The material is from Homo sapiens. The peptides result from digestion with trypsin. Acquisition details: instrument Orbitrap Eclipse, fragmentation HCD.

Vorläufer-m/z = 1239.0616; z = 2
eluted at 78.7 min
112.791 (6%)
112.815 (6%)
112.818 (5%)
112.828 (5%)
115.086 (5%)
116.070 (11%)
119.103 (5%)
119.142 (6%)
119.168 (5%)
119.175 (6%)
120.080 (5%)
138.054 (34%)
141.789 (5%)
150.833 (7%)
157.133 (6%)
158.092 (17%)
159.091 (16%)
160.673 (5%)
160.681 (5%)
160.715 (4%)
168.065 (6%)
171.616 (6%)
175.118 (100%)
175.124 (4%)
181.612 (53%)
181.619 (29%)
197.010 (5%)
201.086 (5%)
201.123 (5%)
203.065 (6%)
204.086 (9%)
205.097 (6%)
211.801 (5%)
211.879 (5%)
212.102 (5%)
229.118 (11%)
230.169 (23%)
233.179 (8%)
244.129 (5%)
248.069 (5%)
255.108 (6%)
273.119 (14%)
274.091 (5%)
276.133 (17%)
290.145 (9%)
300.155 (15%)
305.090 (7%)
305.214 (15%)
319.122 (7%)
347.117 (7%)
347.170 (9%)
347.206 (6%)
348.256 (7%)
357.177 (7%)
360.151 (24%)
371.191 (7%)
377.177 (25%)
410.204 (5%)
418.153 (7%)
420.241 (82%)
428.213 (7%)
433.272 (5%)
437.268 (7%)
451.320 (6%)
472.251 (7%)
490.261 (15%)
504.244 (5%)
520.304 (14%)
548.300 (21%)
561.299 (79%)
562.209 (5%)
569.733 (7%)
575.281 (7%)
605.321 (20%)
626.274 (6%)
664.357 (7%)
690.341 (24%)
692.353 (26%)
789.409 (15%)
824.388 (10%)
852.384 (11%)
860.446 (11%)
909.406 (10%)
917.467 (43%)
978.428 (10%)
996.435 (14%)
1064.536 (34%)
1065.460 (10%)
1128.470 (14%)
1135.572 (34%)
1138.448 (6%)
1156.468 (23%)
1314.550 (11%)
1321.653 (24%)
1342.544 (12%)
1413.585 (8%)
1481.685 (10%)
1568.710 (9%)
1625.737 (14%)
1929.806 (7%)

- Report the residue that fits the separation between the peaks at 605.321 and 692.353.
  A difference of 87.032 is observed; it matches serine (S), residue mass 87.032.

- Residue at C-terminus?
  R = arginine.

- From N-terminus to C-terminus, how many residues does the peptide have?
  20 residues in total.

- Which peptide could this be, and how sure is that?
  (+304.21)-DQGSC(+57.02)GSC(+57.02)WAFGAVEAISDR (prob. 99%)

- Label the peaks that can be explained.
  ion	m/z
y1	175.118
b1	420.241
y5	561.299
y9	917.467
y10	1064.536
y11	1135.572
b4	692.353
y3	377.177
y6	690.341
y3-NH3	360.151
y12	1321.653
b8	1156.468
b2	548.300
b3	605.321
internal AFG	276.133
y1-NH3	158.092
immonium W	159.091
intact tag	305.214
internal AVE	300.155
y7	789.409
y4	490.261
y2-NH3	273.119
a8	1128.470
a2	520.304
y15	1625.737
b7	996.435
b9	1342.544
a9	1314.550
b5	852.384
y8	860.446
internal VE	229.118
y13	1481.685
b6	909.406
b7-H2O	978.428
a5	824.388
internal AFGA	347.170
y2	290.145
y14	1568.710
b10	1413.585
internal GSC(+57.02)	305.090
internal AVEA	371.191
internal C(+57.02)W	347.117
y4-H2O	472.251
internal C(+57.02)W-CO	319.122
internal C(+57.02)WA	418.153
y18	1929.806
a4	664.357
internal GAVE	357.177
internal SD	203.065
internal FG	205.097
b8-H2O	1138.448
immonium F	120.080
internal EA	201.086
internal IS	201.123
internal SC(+57.02)	248.069